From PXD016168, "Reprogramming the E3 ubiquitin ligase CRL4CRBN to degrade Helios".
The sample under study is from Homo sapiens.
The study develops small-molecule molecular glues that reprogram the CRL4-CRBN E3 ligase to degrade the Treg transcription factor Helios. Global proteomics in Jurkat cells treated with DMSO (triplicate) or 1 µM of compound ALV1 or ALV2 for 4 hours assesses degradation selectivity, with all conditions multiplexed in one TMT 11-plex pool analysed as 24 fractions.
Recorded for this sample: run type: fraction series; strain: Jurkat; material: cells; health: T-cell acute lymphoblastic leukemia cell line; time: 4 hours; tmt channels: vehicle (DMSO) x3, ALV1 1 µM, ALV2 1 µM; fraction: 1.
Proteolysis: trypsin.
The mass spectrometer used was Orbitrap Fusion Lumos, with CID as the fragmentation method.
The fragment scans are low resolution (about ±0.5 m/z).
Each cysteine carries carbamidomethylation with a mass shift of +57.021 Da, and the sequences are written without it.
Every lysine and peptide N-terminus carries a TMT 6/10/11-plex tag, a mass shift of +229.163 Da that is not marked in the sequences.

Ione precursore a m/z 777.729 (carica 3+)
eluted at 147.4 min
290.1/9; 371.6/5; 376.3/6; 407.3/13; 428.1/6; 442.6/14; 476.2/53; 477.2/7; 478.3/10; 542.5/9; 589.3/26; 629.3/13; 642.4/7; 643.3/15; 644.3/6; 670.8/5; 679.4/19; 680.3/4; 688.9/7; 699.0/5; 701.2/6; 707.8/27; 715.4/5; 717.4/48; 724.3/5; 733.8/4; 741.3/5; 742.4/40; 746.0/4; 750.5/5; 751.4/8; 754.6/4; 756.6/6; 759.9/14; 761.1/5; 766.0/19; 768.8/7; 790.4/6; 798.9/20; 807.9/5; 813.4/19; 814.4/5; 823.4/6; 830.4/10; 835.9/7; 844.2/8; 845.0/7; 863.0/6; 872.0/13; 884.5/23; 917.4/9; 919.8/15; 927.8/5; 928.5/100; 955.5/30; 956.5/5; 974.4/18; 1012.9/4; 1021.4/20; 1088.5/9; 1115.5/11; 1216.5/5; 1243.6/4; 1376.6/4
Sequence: DGNLIAAACQNGSIQIWDR
Probability correct: 99%
Modified residues: only the fixed ones
Formula: C96[13C]4H160N29[15N]O32S
Theoretical neutral mass: 2330.1640 Da
Explained intensity: 71%
Bond coverage: 14 of 18
From protein: WD repeat-containing protein 70 (WDR70, Q9NW82)
Residues: 343-361
Observed mass: 2330.165 Da
Residues whose order the peaks leave open: D1-L4, D18-R19
Assignments:
290.1 y2
476.2 y3
589.3 y4
717.4 y5
830.4 y6
917.4 y7
974.4 y8
1088.5 y9
1216.5 y10
1376.6 y11
688.9 y11 2+
759.9 y13 2+
629.3 b4
742.4 b5
813.4 b6
884.5 b7
955.5 b8
478.3 b8 2+
1115.5 b9
1243.6 b10
679.4 b11 2+
707.8 b12 2+
807.9 b14 2+
872.0 b15 2+
928.5 b16 2+
1021.4 b17 2+
715.4 y12-H2O 2+
798.9 b14-H2O 2+
863.0 b15-H2O 2+
477.2 y3 iso1
814.4 b6 iso1